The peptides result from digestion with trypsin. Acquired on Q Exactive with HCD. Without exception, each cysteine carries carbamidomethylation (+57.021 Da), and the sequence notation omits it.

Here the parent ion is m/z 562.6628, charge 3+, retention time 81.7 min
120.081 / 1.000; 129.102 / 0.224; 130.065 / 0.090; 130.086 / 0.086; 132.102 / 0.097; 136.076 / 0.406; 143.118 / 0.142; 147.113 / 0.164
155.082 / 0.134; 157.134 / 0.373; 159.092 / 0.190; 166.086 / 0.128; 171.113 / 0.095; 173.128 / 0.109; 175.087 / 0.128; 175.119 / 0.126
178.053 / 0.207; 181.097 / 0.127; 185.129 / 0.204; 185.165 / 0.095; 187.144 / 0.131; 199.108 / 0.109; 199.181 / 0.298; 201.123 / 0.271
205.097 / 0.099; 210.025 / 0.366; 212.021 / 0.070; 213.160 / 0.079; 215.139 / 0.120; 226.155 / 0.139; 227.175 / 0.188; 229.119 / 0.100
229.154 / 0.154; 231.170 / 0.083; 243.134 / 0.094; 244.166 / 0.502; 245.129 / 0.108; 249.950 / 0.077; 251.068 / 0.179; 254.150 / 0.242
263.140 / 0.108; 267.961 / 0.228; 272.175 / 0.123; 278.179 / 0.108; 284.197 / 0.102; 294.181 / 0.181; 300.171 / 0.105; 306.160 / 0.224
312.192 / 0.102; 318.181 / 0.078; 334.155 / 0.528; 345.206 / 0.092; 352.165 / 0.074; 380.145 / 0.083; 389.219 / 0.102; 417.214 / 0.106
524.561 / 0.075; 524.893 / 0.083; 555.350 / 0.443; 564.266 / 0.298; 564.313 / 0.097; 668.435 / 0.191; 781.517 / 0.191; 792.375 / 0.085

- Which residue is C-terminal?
  Residue: lysine (K).

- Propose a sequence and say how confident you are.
  ALETYDVLILPTIPK
Conf.: high

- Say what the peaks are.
  244.166 y2; 555.350 y5; 136.076 imm Y; 157.134 a2; 129.102 y1-18; 185.129 b2; 668.435 y6; 781.517 y7; 294.181 internal-LPT-18; 147.113 y1; 226.155 y2-18; 278.179 y5^2; 312.192 internal-LPT; 130.086 y1-17; 792.375 b7; 380.145 internal-TYD

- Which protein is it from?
  Amidase domain-containing protein (PLOB_00015314, A0ABN8R9T0), residues 429 to 443.